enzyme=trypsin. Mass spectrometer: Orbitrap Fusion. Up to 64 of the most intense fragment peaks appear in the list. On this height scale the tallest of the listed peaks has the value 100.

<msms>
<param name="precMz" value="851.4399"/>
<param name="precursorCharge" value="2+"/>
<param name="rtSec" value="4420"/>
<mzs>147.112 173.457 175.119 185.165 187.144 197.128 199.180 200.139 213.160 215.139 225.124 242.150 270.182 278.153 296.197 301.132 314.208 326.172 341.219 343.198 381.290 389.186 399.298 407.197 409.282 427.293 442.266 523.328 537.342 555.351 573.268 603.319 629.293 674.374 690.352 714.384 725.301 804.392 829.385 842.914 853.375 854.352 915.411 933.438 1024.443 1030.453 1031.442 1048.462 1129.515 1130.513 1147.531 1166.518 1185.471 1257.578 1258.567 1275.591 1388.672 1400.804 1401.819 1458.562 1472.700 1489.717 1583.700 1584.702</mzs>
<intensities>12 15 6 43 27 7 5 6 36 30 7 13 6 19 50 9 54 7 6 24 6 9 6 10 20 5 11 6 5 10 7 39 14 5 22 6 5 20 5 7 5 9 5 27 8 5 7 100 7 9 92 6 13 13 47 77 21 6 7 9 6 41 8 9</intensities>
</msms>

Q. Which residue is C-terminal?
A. K, that is, lysine.

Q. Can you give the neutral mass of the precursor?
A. 1700.865 Da, i.e. (m/z − 1.00728) × 2.

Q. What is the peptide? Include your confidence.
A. VITIQVDENSPVEMK
How sure: high

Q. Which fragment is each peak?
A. y1 at 147.112 | a2 at 185.165 | int IT-CO at 187.144 | int PV at 197.128 | b2 at 213.160 | int IT at 215.139 | int IQ at 242.150 | y2 at 278.153 | b3-H2O at 296.197 | b3 at 314.208 | int PVE at 326.172 | int IQV at 341.219 | int TIQ at 343.198 | y3-H2O at 389.186 | a4 at 399.298 | y3 at 407.197 | b4-H2O at 409.282 | b4 at 427.293 | int TIQV at 442.266 | b5-H2O at 537.342 | b5 at 555.351 | y5 at 603.319 | y11-H2O^2 at 629.293 | y6 at 690.352 | y7 at 804.392 | y8 at 933.438 | y9-H2O at 1030.453 | y9-NH3 at 1031.442 | y9 at 1048.462 | y10-H2O at 1129.515 | y10-NH3 at 1130.513 | y10 at 1147.531 | y11-H2O at 1257.578 | y11-NH3 at 1258.567 | y11 at 1275.591 | y12 at 1388.672 | y13-NH3 at 1472.700 | y13 at 1489.717